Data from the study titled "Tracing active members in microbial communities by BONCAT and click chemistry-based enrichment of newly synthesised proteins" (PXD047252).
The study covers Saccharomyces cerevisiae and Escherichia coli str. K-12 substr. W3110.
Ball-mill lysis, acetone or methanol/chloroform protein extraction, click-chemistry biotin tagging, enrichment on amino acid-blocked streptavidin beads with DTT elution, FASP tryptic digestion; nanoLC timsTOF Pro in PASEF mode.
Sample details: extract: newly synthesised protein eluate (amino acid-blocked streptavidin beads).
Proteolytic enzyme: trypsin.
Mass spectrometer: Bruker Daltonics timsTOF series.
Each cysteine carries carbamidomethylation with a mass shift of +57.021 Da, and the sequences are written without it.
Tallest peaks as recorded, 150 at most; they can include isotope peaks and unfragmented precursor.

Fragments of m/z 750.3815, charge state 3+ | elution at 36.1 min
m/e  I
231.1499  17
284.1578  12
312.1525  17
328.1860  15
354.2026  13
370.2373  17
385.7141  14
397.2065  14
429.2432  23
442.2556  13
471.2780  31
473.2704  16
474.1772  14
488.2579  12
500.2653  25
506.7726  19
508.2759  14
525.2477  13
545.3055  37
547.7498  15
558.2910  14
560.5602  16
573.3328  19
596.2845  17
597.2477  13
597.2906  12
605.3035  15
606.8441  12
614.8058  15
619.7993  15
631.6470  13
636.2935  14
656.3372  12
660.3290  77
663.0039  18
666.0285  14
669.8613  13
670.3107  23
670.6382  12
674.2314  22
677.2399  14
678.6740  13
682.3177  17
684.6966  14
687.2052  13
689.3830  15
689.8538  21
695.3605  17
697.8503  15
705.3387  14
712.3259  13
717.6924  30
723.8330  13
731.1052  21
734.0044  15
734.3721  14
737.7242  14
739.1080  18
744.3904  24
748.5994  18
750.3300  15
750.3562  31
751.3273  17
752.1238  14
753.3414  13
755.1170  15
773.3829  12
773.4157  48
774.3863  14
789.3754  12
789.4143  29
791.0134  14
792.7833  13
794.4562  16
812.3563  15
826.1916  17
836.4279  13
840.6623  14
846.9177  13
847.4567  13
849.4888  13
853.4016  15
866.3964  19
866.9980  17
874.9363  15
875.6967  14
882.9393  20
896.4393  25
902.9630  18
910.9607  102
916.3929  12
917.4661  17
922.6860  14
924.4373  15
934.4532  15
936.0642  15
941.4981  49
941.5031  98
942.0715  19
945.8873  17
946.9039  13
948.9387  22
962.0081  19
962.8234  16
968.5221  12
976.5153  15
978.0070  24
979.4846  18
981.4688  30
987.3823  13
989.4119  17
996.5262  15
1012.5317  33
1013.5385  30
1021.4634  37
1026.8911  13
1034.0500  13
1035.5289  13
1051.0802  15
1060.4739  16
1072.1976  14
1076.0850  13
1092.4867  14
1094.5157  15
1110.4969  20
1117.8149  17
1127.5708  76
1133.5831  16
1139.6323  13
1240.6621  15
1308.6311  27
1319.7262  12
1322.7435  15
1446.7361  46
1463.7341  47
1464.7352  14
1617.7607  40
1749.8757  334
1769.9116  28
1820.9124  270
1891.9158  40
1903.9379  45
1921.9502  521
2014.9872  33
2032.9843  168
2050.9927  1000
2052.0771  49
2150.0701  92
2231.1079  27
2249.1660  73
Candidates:
1. VVETAGDISHLDAPALDELQR (99%)
Modified residues: none; Theoretical neutral mass: 2248.1335 Da; Source protein: Probable phosphoglycerate mutase GpmB (gpmB, P0A7A3); Observed mass: 2248.123 Da; Residues the ladder does not order: I8-H10, P14-A15, E18-R21
Assignments: 545.3055 = y4, 660.3290 = y5, 773.4157 = y6, 941.5031 = y8, 1012.5317 = y9, 506.7726 = y9++, 1127.5708 = y10, 1240.6621 = y11, 789.4143 = y14++, 846.9177 = y15++, 1749.8757 = y16, 1820.9124 = y17, 910.9607 = y17++, 1921.9502 = y18, 2050.9927 = y19, 2150.0701 = y20, 328.1860 = b3, 500.2653 = b5, 1308.6311 = b13, 1446.7361 = y13-H2O, 1903.9379 = y18-H2O, 2032.9843 = y19-H2O, 744.3904 = parent-H2O+++, 397.2065 = int. LDAP, 1013.5385 = y9 isotope